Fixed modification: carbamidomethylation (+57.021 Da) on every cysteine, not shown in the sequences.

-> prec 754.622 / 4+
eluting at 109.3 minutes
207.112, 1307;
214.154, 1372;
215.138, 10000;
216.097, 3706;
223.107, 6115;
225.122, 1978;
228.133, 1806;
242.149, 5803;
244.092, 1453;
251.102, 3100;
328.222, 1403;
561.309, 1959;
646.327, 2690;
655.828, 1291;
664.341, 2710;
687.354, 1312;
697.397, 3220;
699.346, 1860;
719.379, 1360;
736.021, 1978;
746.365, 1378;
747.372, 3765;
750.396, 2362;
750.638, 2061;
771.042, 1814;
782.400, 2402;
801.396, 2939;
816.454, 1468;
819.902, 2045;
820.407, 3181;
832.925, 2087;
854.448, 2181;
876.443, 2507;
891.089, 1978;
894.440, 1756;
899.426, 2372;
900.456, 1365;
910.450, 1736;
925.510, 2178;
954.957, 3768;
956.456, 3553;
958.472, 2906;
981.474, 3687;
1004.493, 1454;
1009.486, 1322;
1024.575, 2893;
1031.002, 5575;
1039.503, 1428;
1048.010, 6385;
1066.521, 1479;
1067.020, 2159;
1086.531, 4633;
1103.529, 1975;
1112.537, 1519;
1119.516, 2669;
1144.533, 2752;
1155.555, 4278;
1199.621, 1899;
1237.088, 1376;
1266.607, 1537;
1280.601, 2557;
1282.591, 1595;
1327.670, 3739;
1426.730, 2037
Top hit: TIIQSYSQSVDETHVQIGEVHNEFVR (99%)
Formula: C131H203N37O45
Monoisotopic mass: 3014.4734 Da
Intensity explained: 37%
Protein: F-BAR domain only protein 2 (FCHO2, A0A671W295)
Residues the ladder does not order: T1-I2, S7-Q8, D11-E12, G18-E19, N22-R26
Ions assigned:
  215.138 b2
  328.222 b3
  646.327 y5-H2O
  655.828 y11-NH3++
  664.341 y5
  782.400 y13++
  801.396 y6
  832.925 y14++
  900.456 y7
  954.957 y16++
  1004.493 y17++
  1039.503 y18-NH3++
  1048.010 y18++
  1086.531 y9
  1103.529 y19-NH3++
  1155.555 y20++
  1199.621 y10
  1237.088 y21++
  1280.601 y22++
  1327.670 y11
  1426.730 y12

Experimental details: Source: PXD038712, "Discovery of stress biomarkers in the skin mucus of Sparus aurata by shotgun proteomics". The sample was sourced from Sparus aurata. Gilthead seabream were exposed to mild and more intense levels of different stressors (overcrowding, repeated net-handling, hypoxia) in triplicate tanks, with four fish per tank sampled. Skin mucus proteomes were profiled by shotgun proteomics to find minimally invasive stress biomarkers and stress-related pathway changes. Skin mucus diluted, solubilised with DTT/EDTA buffer, cleaned up with a 2D clean-up kit, SP3 preparation, trypsin/LysC digestion; nanoLC C18 (50 cm) on Q Exactive, positive DDA top-10 HCD. Experimental condition: material: skin mucus; treatment: hypoxia. The proteins underwent trypsin digestion. The measurements were made on Q Exactive.